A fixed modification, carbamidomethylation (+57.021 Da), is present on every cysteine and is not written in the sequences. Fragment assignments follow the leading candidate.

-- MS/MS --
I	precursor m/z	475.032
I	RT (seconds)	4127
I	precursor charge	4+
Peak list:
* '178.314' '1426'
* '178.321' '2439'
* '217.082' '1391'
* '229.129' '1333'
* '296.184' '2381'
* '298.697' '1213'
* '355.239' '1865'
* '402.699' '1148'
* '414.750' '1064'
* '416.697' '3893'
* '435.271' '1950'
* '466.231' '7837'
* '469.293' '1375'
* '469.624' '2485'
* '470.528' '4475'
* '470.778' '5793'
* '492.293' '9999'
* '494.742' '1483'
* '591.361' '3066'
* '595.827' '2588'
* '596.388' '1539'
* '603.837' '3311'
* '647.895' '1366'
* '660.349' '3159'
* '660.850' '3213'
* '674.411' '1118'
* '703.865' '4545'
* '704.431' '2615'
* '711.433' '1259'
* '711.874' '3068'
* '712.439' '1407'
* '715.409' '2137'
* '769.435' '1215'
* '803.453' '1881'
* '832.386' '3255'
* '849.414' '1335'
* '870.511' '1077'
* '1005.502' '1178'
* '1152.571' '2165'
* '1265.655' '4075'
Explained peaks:
mz,ion
711.43,z13++
870.51,c16++
470.53,p-H2O++++
470.78,p-NH3++++
Suggested sequence: QPPHIISQALEPVALKR
Reliability: low, 60%
Measured neutral mass: 1896.099 Da
Likely interfering peptide: SEQMKEVVGFLR [z=3] - b2+ 217.08, y3+ 435.27, y4+ 492.29, y5+ 591.36, b7+ 832.39

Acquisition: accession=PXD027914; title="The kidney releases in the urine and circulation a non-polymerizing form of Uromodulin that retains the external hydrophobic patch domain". Conditions of this sample: organism: Homo sapiens; method: Orbitrap Fusion Lumos, trypsin digest, EThcD. The sample was digested using trypsin. Fragmentation: EThcD.